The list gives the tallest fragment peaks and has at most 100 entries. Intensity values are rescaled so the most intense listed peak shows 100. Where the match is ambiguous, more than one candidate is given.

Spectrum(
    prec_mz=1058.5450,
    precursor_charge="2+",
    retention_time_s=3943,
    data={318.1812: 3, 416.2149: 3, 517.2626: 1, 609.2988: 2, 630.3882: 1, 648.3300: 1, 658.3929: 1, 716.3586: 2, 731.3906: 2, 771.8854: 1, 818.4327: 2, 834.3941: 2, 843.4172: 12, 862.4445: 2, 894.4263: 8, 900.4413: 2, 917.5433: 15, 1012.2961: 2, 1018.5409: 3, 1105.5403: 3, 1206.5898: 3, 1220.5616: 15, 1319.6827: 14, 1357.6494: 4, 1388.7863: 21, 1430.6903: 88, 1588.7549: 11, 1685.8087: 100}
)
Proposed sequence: LGFLPGTPIYYAVDFDATR
Match confidence: good
PTMs: none
Molecular formula: C101H146N22O28
Theoretical neutral mass: 2115.0677 Da
Precursor mass error: +3.7 ppm
Cleavages seen: 7 of 18
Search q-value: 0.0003
Organism: Clavibacter nebraskensis
Observed mass: 2115.075 Da
Residues the ladder does not order: L1-F3, G6-T7, P8-I9, A12-D14, F15-R19
Peak labels: 1685.8087 is y15; 1430.6903 is y12; 1220.5616 is y10; 843.4172 is y15²⁺; 1588.7549 is y14; 894.4263 is y8; 318.1812 is b3; 609.2988 is y5; 834.3941 is y15-H2O²⁺
Probable co-eluting peptide: NYDGDVQSDTVAQGFGSLGLMTSVLTTPDGK, 3+, precursor 1058.50. Ions: 416.2149 is y4; 517.2626 is y5; 731.3906 is y7; 1018.5409 is y10; 1319.6827 is y13

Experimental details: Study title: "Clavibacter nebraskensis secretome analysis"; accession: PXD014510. The biological material was derived from Clavibacter nebraskensis NCPPB 2581. Secretomes of a highly aggressive and a weakly aggressive Clavibacter nebraskensis strain were compared after growth in host (corn) and non-host (tomato) xylem sap. The design crosses two strains with two xylem sap media, with biological replicates, analysed by bottom-up proteomics. Recorded for this sample: material: bacterial secretome; strain: DOAB232 (weakly aggressive); medium: tomato xylem sap (non-host). Digestion of the proteins employed trypsin. Analysis was carried out on Q Exactive.